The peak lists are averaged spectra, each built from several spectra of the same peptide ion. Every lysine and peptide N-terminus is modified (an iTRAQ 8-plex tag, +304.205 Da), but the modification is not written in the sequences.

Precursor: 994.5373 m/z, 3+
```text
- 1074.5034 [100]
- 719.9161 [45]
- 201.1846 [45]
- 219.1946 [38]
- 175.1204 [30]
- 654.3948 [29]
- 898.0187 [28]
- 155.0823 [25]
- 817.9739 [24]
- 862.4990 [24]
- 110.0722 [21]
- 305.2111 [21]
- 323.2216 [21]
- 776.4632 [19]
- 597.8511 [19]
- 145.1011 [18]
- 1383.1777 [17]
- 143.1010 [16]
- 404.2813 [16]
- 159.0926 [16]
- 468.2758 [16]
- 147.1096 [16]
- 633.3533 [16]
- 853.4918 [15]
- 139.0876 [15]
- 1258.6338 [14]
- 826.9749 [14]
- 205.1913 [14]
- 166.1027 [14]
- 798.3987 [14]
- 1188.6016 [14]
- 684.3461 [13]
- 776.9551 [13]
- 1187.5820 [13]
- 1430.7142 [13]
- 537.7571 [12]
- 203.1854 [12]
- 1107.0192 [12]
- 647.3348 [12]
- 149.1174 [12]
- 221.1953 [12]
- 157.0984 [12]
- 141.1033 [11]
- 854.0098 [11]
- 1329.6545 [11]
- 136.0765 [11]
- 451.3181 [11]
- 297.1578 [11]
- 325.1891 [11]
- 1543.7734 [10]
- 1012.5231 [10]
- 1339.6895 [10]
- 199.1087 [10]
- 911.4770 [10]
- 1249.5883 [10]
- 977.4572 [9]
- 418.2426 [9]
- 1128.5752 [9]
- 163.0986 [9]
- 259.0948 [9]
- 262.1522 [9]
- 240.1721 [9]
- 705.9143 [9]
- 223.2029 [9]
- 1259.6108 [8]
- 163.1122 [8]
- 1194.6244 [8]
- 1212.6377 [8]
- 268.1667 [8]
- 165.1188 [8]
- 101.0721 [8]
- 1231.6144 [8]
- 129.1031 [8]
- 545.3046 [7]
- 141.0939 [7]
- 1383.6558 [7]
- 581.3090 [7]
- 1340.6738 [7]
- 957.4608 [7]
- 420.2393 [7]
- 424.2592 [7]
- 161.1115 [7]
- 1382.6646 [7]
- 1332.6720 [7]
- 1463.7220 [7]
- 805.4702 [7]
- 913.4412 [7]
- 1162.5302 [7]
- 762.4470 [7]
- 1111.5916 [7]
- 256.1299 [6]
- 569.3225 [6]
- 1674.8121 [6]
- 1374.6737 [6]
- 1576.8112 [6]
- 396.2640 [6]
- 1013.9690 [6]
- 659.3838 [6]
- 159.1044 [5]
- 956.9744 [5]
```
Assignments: y1 +R 175.1204 | y5 647.3348 | y9 977.4572 | y10 +P 1074.5034 | y10++ 537.7571 | y11 +L 1187.5820 | y12 +A 1258.6338 | y13 +A 1329.6545 | y14 +T 1430.7142 | y15 +I 1543.7734 | y16 +M 1674.8121 | b1 +V 404.2813 | b3 +ND 633.3533 | b5++ +KE 597.8511 | b6++ +L 654.3948 | b7++ +M 719.9161 | b8++ +I 776.4632 | b9++ +T 826.9749 | b10++ +A 862.4990 | b11++ +A 898.0187 | b9-H2O++ 817.9739 | b10-H2O++ 853.4918 | b10-NH3++ 854.0098 | int(LPG) 268.1667 | imm. Q 101.0721 | imm. W 159.0926 | tag ion 305.2111 | b8++ isotope 776.9551 | y11 isotope 1188.6016
First choice: VNDKELMITAALPGSGEWGTQR 0.99
Mods: only the fixed ones | Molecular formula: C116[13C]14H213N35[15N]2O40S | Matched intensity: 43% | Bond coverage: 13 of 21 | Organism: Escherichia coli

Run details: Taxonomy: Escherichia coli. Ion dissociation was performed by HCD.